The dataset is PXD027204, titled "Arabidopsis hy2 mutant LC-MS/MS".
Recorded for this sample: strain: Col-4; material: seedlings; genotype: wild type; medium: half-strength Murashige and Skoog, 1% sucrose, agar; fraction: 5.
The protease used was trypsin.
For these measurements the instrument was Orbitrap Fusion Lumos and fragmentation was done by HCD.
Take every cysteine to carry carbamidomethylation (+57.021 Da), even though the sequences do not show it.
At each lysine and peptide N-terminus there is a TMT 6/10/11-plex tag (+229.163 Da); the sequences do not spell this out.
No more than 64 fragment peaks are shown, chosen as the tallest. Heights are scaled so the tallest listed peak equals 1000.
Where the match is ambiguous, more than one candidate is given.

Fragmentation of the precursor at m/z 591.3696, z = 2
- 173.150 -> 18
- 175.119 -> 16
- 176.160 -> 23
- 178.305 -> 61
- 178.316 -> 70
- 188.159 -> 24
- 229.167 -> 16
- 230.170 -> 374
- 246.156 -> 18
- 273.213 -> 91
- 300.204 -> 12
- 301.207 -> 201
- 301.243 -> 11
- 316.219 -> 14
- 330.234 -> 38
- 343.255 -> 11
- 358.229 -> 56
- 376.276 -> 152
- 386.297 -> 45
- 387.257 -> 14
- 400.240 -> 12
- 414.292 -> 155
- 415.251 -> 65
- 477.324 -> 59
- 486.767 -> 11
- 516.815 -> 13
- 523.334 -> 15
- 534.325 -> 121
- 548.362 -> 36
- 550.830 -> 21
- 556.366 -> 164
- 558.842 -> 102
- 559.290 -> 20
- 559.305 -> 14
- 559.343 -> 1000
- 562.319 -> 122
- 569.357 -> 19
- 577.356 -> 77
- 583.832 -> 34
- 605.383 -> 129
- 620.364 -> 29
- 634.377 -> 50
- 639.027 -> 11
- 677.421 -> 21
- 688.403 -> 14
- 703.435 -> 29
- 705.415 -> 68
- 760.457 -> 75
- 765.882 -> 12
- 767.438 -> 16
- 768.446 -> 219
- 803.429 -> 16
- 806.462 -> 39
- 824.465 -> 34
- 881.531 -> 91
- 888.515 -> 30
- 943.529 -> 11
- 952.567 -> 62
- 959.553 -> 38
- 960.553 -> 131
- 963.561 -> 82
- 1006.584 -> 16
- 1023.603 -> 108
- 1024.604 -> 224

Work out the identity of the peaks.
y1 376.276 | y2 477.324 | y3 548.362 | y4 605.383 | y5 768.446 | y6 881.531 | b1 301.207 | b2 414.292 | b3 577.356 | b4 634.377 | b5 705.415 | b6 806.462 | b3-H2O 559.343 | a1 273.213 | a2 386.297 | a5 677.421 | tag ion 230.170

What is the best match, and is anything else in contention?
AIYGATK
Confidence: high
Close rivals: none in contention